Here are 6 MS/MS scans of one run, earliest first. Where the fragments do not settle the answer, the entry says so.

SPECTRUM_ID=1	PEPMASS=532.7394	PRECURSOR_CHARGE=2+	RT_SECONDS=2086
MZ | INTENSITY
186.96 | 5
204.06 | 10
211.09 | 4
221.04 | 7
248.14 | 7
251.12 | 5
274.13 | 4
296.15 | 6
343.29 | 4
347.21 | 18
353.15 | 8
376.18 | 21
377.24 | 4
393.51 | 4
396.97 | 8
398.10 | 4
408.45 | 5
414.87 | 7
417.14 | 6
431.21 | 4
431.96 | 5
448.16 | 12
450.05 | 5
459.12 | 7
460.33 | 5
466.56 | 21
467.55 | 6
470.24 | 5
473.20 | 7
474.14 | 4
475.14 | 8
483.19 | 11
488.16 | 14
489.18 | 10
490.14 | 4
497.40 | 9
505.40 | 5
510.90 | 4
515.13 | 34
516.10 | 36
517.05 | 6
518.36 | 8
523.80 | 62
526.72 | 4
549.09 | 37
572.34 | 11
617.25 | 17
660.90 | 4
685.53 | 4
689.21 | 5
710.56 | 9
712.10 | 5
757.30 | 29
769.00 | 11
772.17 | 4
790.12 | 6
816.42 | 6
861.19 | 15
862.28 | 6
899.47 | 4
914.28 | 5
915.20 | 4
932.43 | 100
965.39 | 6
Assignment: unknown

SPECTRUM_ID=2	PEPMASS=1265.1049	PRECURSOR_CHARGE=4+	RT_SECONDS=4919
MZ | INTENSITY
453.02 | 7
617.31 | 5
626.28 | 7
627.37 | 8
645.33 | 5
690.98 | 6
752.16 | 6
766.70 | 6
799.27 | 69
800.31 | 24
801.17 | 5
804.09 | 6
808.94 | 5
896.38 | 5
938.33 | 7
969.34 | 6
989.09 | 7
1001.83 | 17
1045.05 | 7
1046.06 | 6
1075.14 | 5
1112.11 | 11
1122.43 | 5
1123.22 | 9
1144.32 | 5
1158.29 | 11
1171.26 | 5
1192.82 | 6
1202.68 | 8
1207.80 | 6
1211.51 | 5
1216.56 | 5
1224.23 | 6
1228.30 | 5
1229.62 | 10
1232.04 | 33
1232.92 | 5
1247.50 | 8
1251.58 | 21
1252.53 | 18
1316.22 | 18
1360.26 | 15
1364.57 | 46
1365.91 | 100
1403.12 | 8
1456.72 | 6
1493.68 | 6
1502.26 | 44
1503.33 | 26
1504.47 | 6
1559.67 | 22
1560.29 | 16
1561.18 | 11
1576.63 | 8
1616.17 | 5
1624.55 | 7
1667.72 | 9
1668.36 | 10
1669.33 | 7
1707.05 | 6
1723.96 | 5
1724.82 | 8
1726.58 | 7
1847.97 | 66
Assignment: no confident match

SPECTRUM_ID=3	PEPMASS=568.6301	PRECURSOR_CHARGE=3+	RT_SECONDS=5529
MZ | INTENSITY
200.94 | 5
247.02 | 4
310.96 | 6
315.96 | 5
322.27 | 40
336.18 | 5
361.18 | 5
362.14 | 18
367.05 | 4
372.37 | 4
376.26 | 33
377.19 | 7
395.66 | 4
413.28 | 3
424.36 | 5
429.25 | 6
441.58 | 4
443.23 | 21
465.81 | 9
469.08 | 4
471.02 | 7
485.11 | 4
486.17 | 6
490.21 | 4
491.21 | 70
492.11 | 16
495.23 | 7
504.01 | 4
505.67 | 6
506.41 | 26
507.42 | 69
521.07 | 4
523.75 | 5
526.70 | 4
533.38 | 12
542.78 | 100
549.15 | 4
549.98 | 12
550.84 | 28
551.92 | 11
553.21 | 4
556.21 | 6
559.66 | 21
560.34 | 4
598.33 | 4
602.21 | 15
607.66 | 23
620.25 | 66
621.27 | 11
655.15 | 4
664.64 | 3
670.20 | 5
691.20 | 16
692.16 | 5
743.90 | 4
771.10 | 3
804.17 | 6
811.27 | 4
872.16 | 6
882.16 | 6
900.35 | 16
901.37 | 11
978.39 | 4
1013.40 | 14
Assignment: (+229.16)-M(+15.99)DQVFM(+15.99)IDSK(+229.16) [0.35]
Identified fragments: 376.26: y1; 507.42: b6++; 542.78: y7++; 560.34: y3-H2O; 602.21: b3-H2O; 620.25: b3; 1013.40: b6

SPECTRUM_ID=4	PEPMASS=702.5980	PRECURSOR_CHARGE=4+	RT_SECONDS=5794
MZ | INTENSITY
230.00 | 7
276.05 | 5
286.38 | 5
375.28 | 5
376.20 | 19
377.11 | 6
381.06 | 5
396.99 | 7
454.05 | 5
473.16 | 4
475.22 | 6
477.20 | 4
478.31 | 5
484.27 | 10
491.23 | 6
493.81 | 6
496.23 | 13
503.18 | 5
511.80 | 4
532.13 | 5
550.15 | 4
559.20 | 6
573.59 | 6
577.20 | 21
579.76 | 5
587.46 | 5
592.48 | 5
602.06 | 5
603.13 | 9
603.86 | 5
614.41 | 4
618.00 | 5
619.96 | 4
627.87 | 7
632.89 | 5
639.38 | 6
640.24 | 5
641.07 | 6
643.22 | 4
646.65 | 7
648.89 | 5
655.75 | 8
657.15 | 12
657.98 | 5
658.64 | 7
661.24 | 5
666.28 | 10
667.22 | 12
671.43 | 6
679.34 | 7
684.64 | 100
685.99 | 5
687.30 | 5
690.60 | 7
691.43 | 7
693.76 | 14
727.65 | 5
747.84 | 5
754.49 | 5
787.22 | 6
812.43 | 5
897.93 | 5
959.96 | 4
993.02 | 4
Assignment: no peptide assigned

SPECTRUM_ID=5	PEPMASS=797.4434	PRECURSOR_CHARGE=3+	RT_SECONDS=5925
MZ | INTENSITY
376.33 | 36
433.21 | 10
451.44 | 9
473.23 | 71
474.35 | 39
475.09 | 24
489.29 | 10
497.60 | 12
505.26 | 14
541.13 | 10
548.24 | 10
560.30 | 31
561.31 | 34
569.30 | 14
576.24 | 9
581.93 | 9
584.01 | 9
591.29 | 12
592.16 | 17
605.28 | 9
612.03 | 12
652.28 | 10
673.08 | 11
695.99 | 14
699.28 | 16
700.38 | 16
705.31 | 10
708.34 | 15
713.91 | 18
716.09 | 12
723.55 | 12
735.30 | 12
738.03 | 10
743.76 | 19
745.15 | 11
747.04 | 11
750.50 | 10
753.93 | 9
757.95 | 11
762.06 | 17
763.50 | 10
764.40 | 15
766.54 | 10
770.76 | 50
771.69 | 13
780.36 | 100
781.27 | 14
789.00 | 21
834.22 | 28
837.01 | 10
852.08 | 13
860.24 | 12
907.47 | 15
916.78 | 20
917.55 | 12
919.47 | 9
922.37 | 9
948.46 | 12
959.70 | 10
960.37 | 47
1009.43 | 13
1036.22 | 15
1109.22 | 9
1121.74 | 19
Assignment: unknown

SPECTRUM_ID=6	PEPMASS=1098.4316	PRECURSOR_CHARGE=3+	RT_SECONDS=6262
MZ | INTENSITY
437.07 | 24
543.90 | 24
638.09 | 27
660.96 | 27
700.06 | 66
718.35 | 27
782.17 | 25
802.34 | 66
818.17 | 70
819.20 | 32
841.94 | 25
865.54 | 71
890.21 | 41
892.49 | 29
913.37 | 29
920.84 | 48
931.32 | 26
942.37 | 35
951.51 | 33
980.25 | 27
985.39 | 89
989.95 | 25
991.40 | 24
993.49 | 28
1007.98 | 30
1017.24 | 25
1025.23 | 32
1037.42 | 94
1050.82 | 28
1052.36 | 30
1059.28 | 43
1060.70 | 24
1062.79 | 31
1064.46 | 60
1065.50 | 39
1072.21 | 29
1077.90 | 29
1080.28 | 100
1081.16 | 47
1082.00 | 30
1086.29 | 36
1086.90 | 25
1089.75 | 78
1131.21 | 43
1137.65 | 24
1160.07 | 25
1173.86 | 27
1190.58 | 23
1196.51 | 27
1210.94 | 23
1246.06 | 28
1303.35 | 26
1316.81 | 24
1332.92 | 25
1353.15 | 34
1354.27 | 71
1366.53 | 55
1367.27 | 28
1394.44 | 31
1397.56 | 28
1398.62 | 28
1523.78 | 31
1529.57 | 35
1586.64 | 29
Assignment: no peptide assigned

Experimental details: Source organism: Homo sapiens. Protease: trypsin. Fragmentation | CID. Fragment masses are of low resolution, good to about 0.5 m/z.